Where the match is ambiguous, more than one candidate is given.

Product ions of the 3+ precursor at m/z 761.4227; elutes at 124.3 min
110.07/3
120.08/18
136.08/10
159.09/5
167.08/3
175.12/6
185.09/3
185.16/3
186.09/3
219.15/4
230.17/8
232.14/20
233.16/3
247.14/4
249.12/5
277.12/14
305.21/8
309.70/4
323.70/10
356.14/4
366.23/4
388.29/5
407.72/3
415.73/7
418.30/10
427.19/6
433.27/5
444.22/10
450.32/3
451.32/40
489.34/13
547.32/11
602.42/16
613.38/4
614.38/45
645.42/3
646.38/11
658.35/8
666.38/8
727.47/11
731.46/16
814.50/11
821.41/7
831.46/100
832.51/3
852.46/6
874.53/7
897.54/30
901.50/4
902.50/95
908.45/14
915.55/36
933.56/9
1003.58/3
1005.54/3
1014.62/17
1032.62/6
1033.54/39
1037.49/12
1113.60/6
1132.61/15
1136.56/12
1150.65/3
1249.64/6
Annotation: y1 = 451.32 | y2 = 614.38 | y3 = 727.47 | y4 = 874.53 | y5 = 1003.58 | y6 = 1150.65 | b1 = 433.27 | b2 = 547.32 | b3 = 646.38 | b5 = 831.46 | b6 = 902.50 | b7 = 1033.54 | b8 = 1132.61 | a7 = 1005.54 | NA internal = 186.09 | VF-CO internal = 219.15 | VF internal = 247.14 | FE-CO internal = 249.12 | FE internal = 277.12 | F immonium = 120.08 | Y immonium = 136.08 | tag ion = 305.21
Candidate sequences: {"[TMTpro]-QNVNAAMVFEFLYK[TMTpro]": 0.99}
Modifications: a TMTpro tag on the N-terminus and a TMTpro tag on K14
Monoisotopic mass: 2281.2426 Da
Precursor mass error: +1.6 ppm
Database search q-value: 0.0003
Protein match: AP-2 complex subunit mu (Ap2m1, P84091)
Location: 71-84
Protein's organism: Mus musculus
Neutral mass: 2281.246 Da
Order not fixed by the main ion series: N4-A5
Probable co-eluting peptide: [TMTpro]-LALETTVLVESYTLPDGR, 3+, precursor 761.09. Ions: y1 = 175.12 | y2 = 232.14 | y4 = 444.22 | b2 = 489.34 | b3 = 602.42 | y6 = 658.35 | b4 = 731.46 | y7 = 821.41 | b5 = 832.51 | y8 = 908.45 | b6 = 933.56 | b7 = 1032.62 | y9 = 1037.49 | y10 = 1136.56 | y11 = 1249.64

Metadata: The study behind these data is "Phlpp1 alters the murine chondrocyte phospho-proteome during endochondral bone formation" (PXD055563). Species sampled: Mus musculus. Sample details: material: chondrocytes; extract: total protein (unenriched); fraction: 06. The enzyme used for digestion was trypsin. For these measurements the instrument was Orbitrap Fusion Lumos.